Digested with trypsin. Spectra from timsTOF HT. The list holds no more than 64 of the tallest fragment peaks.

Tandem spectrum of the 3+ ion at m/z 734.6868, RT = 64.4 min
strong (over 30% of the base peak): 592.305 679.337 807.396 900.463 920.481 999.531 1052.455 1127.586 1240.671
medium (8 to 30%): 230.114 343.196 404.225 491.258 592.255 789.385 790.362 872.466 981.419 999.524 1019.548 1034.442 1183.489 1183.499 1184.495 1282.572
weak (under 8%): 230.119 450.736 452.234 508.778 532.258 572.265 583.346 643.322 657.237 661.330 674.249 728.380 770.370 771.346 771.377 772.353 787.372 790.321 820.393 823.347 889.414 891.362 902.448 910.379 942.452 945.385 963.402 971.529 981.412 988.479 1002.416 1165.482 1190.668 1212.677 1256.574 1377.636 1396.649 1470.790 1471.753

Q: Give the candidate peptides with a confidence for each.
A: YTINSEDSAAMVIQSTSGATR 99%

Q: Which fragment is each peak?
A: internal SAA (230.114), y4 (404.225), y9-NH3++ (452.234), y5 (491.258), y6 (592.305), y7-H2O (661.330), y7 (679.337), y8-H2O (789.385), y8-NH3 (790.362), y8 (807.396), b7 (823.347), b8 (910.379), y9 (920.481), b9-H2O (963.402), b9 (981.419), y10 (1019.548), b10-H2O (1034.442), b10 (1052.455), b11-H2O (1165.482), b11 (1183.489), b12 (1282.572), b13-H2O (1377.636)